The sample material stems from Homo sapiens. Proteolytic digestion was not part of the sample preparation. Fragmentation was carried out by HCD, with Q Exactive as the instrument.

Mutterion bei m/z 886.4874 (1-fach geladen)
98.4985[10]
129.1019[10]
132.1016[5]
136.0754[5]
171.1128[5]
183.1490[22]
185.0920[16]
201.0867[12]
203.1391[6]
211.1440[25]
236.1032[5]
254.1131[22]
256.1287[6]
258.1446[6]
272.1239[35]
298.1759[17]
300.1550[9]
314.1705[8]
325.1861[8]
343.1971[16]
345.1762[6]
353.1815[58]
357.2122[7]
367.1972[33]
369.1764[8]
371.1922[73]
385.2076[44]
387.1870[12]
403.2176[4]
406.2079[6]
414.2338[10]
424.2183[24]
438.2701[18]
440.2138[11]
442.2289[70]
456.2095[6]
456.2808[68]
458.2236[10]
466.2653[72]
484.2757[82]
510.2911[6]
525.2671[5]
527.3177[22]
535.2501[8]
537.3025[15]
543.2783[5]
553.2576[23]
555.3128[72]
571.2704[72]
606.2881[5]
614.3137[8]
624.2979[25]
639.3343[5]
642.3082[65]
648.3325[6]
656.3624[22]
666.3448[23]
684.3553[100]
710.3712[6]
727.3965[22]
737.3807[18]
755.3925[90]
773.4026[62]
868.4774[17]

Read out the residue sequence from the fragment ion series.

The uncharged mass of the precursor at m/z 886.4874 (1+) is 885.480 Da.

Series: y; read from: C-terminus; start: water plus a proton (19.018):
y1 132.1016: +113.0838 = L/I
y2 203.1391: +71.0375 = A
y4 403.2176: +200.0785 = possibly A + E, or C + P
y? 773.4026: +370.1850 = a gap (residues unknown)
What is left from the last y ion to MH+: 113.08 = L/I

b series, read from the N-terminus, starting from a proton (1.007):
b2 211.1440: +210.1367 = possibly L/I + P
b3 298.1759: +87.0319 = S
b4 385.2076: +87.0317 = S
b5 484.2757: +99.0681 = V
b6 555.3128: +71.0371 = A
b7 684.3553: +129.0425 = E
b8 755.3925: +71.0372 = A
Beyond the last b ion, up to the whole peptide (MH+, less water): 113.08 = L/I

Given the precursor mass, the b ion at 211.1440 and the y ion at 773.4026 break bonds that are 97.05 apart: P

The peptide that matches is IPSSVAEAL, with a calculated mass of 885.481 Da. The steps do not tell L from I, so the letters chosen there are not shown by the ladders.

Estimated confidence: 99%
Identified fragments: {"y1": 132.10, "int(VA)": 171.11, "a2": 183.15, "int(PS)": 185.09, "int(AE)": 201.09, "y2": 203.14, "b2": 211.14, "int(PSS-H2O)": 254.11, "int(SVA)": 258.14, "int(PSS)": 272.12, "b3": 298.18, "int(VAE)": 300.16, "y3-H2O": 314.17, "int(SSVA)": 345.18, "a4": 357.21, "b4-H2O": 367.20, "int(PSSV)": 371.19, "b4": 385.21, "int(SVAE)": 387.19, "y4": 403.22, "int(PSSVA)": 442.23, "a5": 456.28, "b5-H2O": 466.27, "b5": 484.28, "a6": 527.32, "b6-H2O": 537.30, "b6": 555.31, "int(PSSVAE)": 571.27, "a7": 656.36, "b7-H2O": 666.34, "b7": 684.36, "a8": 727.40, "b8-H2O": 737.38, "b8": 755.39, "y8": 773.40, "p-H2O": 868.48}